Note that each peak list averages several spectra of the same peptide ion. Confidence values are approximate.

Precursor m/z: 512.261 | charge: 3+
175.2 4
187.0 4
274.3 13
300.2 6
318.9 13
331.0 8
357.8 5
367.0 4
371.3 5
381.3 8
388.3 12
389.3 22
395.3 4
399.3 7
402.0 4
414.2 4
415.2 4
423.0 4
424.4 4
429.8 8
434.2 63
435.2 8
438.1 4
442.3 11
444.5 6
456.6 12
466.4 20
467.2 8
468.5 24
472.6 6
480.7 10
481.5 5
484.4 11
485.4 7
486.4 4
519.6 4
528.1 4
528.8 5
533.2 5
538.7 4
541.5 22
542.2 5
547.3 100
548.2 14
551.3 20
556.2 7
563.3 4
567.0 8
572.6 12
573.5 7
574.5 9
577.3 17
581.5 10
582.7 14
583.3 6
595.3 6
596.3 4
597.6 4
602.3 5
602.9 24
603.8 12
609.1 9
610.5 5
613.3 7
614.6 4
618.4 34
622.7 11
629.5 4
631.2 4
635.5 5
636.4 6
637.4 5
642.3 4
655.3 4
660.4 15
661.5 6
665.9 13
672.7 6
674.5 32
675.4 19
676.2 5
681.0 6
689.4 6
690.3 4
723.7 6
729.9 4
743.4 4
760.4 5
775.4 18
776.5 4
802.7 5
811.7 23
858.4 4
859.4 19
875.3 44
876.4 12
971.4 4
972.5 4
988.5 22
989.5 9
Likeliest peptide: ADIAANGFDILC[Carbamidomethyl]VR
P(correct): 99%
Modified residues: carbamidomethylation on C12
Molecular formula: C66H107N19O21S
Monoisotopic mass: 1533.7610 Da
Bonds covered: 11 of 13
Order not shown by the fragments: A1-D2, C12-V13
Explained peaks:
- 175.2: y1+
- 187.0: b2+
- 274.3: y2+ or y4++
- 300.2: b3+
- 388.3: y6++
- 434.2: y3+
- 435.2: y3+ isotope
- 442.3: b5+
- 547.3: y4+
- 548.2: y4+ isotope
- 551.3: b11++
- 556.2: b6+
- 582.7: y10++
- 595.3: b7-H2O+
- 613.3: b7+
- 618.4: y11++
- 660.4: y5+
- 661.5: y5+ isotope
- 665.9: y12-H2O++
- 760.4: b8+
- 775.4: y6+
- 776.5: y6+ isotope
- 875.3: b9+
- 876.4: b9+ isotope
- 988.5: b10+
- 989.5: b10+ isotope

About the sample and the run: The sample comes from Escherichia coli. MS/MS fragmentation: CID. Expect fragment mass errors of up to 0.5 m/z.